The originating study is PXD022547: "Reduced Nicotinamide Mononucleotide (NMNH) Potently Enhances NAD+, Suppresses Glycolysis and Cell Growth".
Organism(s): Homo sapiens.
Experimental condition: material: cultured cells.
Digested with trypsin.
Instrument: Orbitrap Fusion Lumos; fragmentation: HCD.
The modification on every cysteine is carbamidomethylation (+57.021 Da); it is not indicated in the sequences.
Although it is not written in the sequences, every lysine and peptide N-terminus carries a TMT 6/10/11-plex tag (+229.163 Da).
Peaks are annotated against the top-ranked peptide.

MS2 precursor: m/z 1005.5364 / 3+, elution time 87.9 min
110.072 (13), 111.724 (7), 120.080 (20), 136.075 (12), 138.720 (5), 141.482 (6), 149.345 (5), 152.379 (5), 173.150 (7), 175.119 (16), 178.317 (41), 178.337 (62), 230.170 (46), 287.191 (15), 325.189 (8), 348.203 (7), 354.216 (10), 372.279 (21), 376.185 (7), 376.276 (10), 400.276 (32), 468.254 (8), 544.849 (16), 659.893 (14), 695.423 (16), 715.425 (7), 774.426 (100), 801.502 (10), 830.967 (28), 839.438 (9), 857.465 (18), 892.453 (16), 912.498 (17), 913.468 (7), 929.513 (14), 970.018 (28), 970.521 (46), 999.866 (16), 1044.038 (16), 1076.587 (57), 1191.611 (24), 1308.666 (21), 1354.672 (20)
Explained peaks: 120.080 is Imm-F, 136.075 is Imm-Y, 175.119 is y1, 230.170 is cleaved tag, 287.191 is b1, 325.189 is int(PLN), 354.216 is y3-NH3, 372.279 is a2, 400.276 is b2, 468.254 is y4-NH3, 544.849 is b6(2+), 659.893 is b8(2+), 695.423 is y6, 774.426 is b10(2+), 830.967 is b11(2+), 912.498 is b12(2+), 929.513 is y8, 970.018 is b13(2+), 970.521 is b13(2+) iso1, 999.866 is parent-NH3(3+), 1076.587 is y9, 1191.611 is y10, 1354.672 is y11
Leading candidate: GLPYKATENDIYN[Deamidated]FFSPLNPVR, 0.99
Modifications: deamidation on N13; Chemical formula: C135[13C]8H214N30[15N]2O39; Mass error: -2.7 ppm; Backbone bonds with an ion: 11 of 21; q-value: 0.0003